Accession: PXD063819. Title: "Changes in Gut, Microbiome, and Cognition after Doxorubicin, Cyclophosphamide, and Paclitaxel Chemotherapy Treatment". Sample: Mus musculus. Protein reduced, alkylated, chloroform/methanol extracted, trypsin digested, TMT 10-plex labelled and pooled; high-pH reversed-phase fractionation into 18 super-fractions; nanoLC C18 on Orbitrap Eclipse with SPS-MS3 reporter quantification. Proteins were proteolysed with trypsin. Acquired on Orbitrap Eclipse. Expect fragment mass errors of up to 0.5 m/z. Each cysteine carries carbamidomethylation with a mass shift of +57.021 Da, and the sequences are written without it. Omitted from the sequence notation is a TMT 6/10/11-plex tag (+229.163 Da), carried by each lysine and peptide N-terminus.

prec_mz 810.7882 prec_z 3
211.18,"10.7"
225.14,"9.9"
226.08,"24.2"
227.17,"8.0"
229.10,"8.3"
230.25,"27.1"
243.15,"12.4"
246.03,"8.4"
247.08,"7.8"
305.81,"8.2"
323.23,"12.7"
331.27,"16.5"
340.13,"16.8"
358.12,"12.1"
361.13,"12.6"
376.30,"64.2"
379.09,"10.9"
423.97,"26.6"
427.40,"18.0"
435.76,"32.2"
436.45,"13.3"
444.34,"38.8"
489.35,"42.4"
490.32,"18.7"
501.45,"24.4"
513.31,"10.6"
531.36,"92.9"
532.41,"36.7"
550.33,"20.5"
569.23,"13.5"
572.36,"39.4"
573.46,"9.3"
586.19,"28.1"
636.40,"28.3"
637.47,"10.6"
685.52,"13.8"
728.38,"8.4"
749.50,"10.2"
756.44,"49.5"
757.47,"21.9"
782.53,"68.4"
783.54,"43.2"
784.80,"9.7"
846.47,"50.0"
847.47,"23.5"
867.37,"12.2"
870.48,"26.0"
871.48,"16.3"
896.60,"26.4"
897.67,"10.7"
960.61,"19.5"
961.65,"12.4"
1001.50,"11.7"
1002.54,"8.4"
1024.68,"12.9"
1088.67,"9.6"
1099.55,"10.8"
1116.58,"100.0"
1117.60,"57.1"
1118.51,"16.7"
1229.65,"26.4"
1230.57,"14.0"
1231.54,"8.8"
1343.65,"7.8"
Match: TISPQNMDILQNPLM[Oxidation]IK
P(correct): 0.99
Chemical formula: C101[13C]8H186N24[15N]2O31S2
Theoretical neutral mass: 2429.3428 Da
Intensity explained: 61%
Bond coverage: 15 of 16
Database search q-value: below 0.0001
Organism: Mus musculus
Annotation: 376.30 y1, 489.35 y2, 636.40 y3, 749.50 y4, 846.47 y5, 423.97 y5 2+, 960.61 y6, 1088.67 y7, 331.27 b1, 444.34 b2, 531.36 b3, 756.44 b5, 870.48 b6, 435.76 b6 2+, 1001.50 b7, 501.45 b7 2+, 1116.58 b8, 1229.65 b9, 513.31 b3-H2O, 1099.55 b8-NH3, 490.32 y2 iso1, 532.41 b3 iso1, 637.47 y3 iso1, 757.47 b5 iso1, 847.47 y5 iso1, 871.48 b6 iso1, 961.65 y6 iso1, 1002.54 b7 iso1, 1117.60 b8 iso1, 1230.57 b9 iso1